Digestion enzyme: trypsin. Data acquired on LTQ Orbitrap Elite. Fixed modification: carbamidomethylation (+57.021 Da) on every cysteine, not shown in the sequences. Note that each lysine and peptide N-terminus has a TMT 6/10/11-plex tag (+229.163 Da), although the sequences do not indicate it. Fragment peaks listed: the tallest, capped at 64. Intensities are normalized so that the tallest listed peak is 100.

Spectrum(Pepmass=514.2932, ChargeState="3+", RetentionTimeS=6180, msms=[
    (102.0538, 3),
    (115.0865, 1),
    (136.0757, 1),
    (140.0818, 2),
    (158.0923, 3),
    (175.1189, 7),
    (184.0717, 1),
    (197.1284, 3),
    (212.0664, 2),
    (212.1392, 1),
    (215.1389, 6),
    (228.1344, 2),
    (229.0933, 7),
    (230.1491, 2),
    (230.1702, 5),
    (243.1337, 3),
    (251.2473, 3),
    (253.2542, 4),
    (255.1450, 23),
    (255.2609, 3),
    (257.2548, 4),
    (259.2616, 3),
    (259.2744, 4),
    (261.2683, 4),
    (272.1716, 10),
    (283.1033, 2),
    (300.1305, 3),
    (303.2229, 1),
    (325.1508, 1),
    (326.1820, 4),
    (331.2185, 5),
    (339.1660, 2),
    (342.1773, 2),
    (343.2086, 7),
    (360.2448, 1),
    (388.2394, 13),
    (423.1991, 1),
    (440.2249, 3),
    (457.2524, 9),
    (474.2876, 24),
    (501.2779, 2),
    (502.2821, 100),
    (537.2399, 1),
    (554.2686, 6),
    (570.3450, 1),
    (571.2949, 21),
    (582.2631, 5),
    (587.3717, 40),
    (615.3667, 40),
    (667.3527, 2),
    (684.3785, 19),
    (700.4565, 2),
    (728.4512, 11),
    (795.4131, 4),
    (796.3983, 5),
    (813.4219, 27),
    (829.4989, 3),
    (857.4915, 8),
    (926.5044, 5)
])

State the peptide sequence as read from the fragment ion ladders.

The precursor at m/z 514.2932 with charge 3+ has a neutral mass of 1539.858 Da.

y series, read from the C-terminus, beginning at water plus a proton (19.018):
y1 175.1189: +156.1011 = R
y2 272.1716: +97.0527 = P
y3 343.2086: +71.0370 = A
y4 457.2524: +114.0438 = N
y5 571.2949: +114.0425 = N
y6 684.3785: +113.0836 = L/I
y7 813.4219: +129.0434 = E
y8 926.5044: +113.0825 = L/I
How far from the last y ion to MH+? 614.36 = unidentified residues

From a start of one proton (1.007), the b ions read from the N-terminal end:
b1 331.2185: +330.2112 = T with the terminal +229.16
b2 388.2394: +57.0209 = G
b3 502.2821: +114.0427 = N
b4 615.3667: +113.0846 = L/I
b5 728.4512: +113.0845 = L/I
b6 857.4915: +129.0403 = E

Match = TGNILEINNAPR, mass (calc.) = 1539.857 Da. The masses do not tell L from I, so that choice is not read from the ladders.

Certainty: high
Annotated peaks:
102.0538,imm(E)
158.0923,y1-17
175.1189,y1
215.1389,int(LE-28)
228.1344,int(NI)
229.0933,int(NN)
230.1702,tag ion
243.1337,int(LE)
255.1450,y2-17
272.1716,y2
300.1305,int(NNA)
303.2229,a1
326.1820,y3-17
331.2185,b1
342.1773,int(INN)
343.2086,y3
360.2448,a2
388.2394,b2
440.2249,y4-17
457.2524,y4
474.2876,a3
502.2821,b3
554.2686,y5-17
571.2949,y5
587.3717,a4
615.3667,b4
667.3527,y6-17
684.3785,y6
700.4565,a5
728.4512,b5
795.4131,y7-18
796.3983,y7-17
813.4219,y7
829.4989,a6
857.4915,b6
926.5044,y8